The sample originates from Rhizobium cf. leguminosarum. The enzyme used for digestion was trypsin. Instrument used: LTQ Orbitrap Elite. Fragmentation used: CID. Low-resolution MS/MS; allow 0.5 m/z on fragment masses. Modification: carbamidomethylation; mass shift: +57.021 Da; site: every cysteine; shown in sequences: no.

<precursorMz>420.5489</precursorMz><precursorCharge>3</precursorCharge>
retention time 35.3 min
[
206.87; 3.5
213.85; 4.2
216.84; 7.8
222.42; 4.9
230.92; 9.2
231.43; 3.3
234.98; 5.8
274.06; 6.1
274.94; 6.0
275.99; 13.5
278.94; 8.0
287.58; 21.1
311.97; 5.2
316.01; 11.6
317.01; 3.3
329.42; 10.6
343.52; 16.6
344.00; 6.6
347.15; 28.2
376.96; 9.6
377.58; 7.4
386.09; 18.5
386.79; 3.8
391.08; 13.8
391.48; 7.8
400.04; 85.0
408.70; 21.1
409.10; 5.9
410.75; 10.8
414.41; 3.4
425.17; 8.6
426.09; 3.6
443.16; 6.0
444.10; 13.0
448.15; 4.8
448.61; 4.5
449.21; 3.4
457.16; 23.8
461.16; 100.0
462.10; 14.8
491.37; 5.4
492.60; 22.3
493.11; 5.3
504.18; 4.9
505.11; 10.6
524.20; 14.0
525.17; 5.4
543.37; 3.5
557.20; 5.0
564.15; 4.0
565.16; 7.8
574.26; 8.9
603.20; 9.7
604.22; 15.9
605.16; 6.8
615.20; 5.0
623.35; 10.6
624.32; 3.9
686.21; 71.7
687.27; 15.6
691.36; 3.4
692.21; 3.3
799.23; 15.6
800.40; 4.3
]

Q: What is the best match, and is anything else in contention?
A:
1) DRIDDALNATR (prob. 0.99)

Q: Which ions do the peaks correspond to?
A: y(2) at 275.99, y(3) at 347.15, y(4) at 461.16, y(5) at 574.26, y(5)++ at 287.58, b(5) at 615.20, b(6) at 686.21, b(6)++ at 343.52, b(7) at 799.23, b(7)++ at 400.04, b(8)++ at 457.16, b(9)++ at 492.60, b(10)++ at 543.37, y(4)-H2O at 443.16, y(4)-NH3 at 444.10, b(7)-H2O++ at 391.08, y(4) isotope at 462.10, b(6) isotope at 687.27, b(7) isotope at 800.40